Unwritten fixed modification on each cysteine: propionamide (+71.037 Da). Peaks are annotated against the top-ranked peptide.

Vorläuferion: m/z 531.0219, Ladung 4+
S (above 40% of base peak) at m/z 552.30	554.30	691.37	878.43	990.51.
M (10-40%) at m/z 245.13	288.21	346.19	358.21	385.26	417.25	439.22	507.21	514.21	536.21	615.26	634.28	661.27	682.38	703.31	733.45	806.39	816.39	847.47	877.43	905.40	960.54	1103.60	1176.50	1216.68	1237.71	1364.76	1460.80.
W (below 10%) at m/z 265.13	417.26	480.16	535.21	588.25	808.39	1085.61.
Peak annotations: y8 (990.51), y5 (691.37), y9^2 (552.30), y4 (554.30), y12 (1460.80), y6 (806.39), y10 (1216.68), y7 (877.43), int. PFL (358.21), y3 (417.25), b6 (661.27), y9 (1103.60), y2 (288.21), b5-H2O (514.21), y11^2 (682.38), y5^2 (346.19), b8 (905.40), y7^2 (439.22)
Proposed sequence: SLSDEEPFLILADHHEIR
Probability: 99%
Molecular formula: C94H145N25O31
Theoretical neutral mass: 2120.0538 Da
Cleavages seen: 11 of 17
Protein: Low-density lipoprotein receptor-related protein 1B (LRP1B, Q9NZR2)
Protein's organism: Homo sapiens
Order not fixed by the main ion series: S1-E6, I17-R18

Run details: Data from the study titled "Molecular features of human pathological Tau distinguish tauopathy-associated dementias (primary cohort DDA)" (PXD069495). The sample was prepared from Homo sapiens. The protein sample was treated with trypsin for digestion. The instrument used was timsTOF Pro.